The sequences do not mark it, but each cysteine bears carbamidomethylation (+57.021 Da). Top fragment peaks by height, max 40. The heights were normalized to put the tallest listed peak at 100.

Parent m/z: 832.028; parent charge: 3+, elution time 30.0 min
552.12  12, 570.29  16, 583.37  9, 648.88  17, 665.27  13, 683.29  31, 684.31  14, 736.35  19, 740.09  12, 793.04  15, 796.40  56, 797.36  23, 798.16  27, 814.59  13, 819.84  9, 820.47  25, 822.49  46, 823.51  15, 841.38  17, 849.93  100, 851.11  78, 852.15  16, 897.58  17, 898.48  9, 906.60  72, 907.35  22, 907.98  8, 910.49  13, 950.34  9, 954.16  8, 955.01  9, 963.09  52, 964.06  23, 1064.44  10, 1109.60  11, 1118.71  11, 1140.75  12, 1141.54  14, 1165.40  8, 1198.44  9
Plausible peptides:
1. EEPDVIINCGAMTNVDGCETNR: confident
PTMs: only the fixed ones
Chemical formula: C98H160N30O40S3
Matched intensity: 61%
Bond coverage: 11 of 21
Neutral mass: 2493.062 Da
Order not fixed by the main ion series: P3-V5, C9-A11, G17-R22
Marked peaks:
y6: 736.35
y8: 950.34
y9: 1064.44
y10: 1165.40
y10 2+: 583.37
y11 2+: 648.88
y14 2+: 793.04
y15 2+: 849.93
y16 2+: 906.60
y17 2+: 963.09
y20 2+: 1118.71
b5: 570.29
b6: 683.29
b7: 796.40
b8: 910.49
b15 2+: 822.49
y16-H2O 2+: 897.58
b12 2+ or b6-H2O: 665.27
y20-H2O 2+ or b10-H2O: 1109.60
b7 isotope: 797.36

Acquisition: The sample is from Eubacterium limosum. Cells lysed (RIPA, urea/thiourea), TCA precipitated, reduced, alkylated, trypsin digested; online 2D LC (high-pH C18 in 8 fractions, then low-pH C18) on Orbitrap Fusion, data-dependent MS/MS. Sample conditions: strain: ATCC 8486; genome: CP019962.1; material: cells; treatment: gamma-butyrobetaine as growth substrate; dose: 50 mM; medium: defined anaerobic low salt medium. The peptides result from digestion with trypsin. Data were collected on Orbitrap Fusion. Expect fragment mass errors of up to 0.5 m/z.